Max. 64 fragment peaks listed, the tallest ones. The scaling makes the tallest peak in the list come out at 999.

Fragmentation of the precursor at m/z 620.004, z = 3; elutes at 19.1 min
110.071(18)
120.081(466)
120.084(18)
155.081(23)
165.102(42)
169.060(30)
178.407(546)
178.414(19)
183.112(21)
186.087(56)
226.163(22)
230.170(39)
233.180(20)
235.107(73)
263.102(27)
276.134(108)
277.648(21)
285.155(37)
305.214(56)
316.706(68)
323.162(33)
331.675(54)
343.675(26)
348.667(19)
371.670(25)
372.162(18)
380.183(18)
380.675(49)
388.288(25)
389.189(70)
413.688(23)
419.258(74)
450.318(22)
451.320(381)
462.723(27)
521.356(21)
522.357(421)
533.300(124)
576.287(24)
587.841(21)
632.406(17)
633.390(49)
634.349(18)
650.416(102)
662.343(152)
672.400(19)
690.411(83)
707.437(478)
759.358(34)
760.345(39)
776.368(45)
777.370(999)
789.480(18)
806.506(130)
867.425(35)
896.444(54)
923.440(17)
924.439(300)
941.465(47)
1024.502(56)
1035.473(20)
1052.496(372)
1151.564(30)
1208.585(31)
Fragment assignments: 777.370 is b4; 707.437 is y4; 120.081 is immonium F; 522.357 is y2; 451.320 is y1; 1052.496 is b6; 924.439 is b5; 662.343 is b3; 806.506 is y5; 533.300 is b2; 276.134 is int FQ; 650.416 is y3; 690.411 is y4-NH3; 419.258 is b1; 235.107 is int DF-CO; 1024.502 is a6; 186.087 is int GQ; 305.214 is tag ion; 896.444 is a5; 633.390 is y3-NH3; 760.345 is b4-NH3; 285.155 is int QVG; 759.358 is b4-H2O; 1208.585 is b8; 1151.564 is b7; 263.102 is int DF; 226.163 is y1++; 1035.473 is b6-NH3; 634.349 is a3; 789.480 is y5-NH3; 632.406 is y3-H2O
Plausible peptides:
  [+304.2071]-NNEDFQVGQAK[+304.2071] (0.99)
Modifications: a TMTpro tag on the N-terminus and a TMTpro tag on K11
Formula: C68[13C]14H130N18[15N]4O26
Calculated monoisotopic mass: 1856.9878 Da
Share of listed intensity explained: 76%
Source protein: Transketolase (TKT, P29401)
Location: 483-493
Neutral mass: 1856.990 Da
Specificity: one end was not made by the enzyme
Order not shown by the fragments: none

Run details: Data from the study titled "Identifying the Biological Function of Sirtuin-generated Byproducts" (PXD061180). This sample is of Homo sapiens origin. Sample conditions: strain: HCT116; material: cell lysate; extract: soluble fraction after 48-58 °C heat gradient; multiplexed treatments: water control, O-acetyl-ADP-ribose, ADP-ribose, nicotinamide, NAD, AMP (1 mM each). Proteins were digested with trypsin. Tandem mass spectra were obtained on Orbitrap Fusion Lumos by means of HCD fragmentation.